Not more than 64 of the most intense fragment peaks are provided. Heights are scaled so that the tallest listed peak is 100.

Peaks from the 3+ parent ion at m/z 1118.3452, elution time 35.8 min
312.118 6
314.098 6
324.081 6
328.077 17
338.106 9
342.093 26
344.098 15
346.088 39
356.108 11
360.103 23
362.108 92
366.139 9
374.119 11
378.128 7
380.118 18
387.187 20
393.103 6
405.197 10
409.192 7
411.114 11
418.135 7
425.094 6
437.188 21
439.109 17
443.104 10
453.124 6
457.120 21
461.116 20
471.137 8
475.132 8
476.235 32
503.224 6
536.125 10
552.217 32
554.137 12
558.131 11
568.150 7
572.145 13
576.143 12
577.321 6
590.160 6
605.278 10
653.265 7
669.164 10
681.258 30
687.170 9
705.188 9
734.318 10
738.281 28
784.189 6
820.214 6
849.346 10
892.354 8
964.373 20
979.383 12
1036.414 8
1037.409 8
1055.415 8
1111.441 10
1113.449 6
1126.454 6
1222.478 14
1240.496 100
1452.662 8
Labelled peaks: {"405.197": "y3+ +EEK", "476.235": "y4+ +A", "605.278": "y5+ +E", "734.318": "y6+ +E", "849.346": "y7+ +D", "964.373": "y8+ +D", "1111.441": "y9+ +F", "360.103": "b3+ +EDD", "475.132": "b4+ +D", "590.160": "b5+ +D", "705.188": "b6+ +D", "820.214": "b7+ +D", "387.187": "y3-H2O+", "342.093": "b3-H2O+", "457.120": "b4-H2O+", "572.145": "b5-H2O+", "687.170": "b6-H2O+", "346.088": "int DDD", "356.108": "int DEE-H2O", "374.119": "int DEE", "378.128": "int DDF", "461.116": "int DDDD"}
Peptide call: EDDDDDDEEDDDEDDDDDDFDDEEAEEK
Conf.: 0.90
PTMs: none
Elemental formula: C126H169N29O79
Monoisotopic mass: 3352.0098 Da
Error: +1.2 ppm
Intensity explained: 34%
Bonds covered: 12 of 27
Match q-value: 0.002
Neutral mass: 3352.014 Da
Specificity: one end was not made by the enzyme

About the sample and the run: Glycoproteomic method development for site-specific sequencing of chondroitin sulfate chains on proteoglycan core proteins from human urine of healthy individuals. Enriched glycopeptides from one urine sample were partially (30 s) or exhaustively (3 h) depolymerized with chondroitinase ABC, and a second sample was treated with heparinase only to analyse intact chondroitin sulfate glycopeptides. Recorded for this sample: organism: Homo sapiens; material: urine; clinical group: healthy; extract: strong anion exchange enriched chondroitin sulfate glycopeptides. The proteins had been digested by trypsin. Instrument: Orbitrap Fusion; fragmentation: HCD.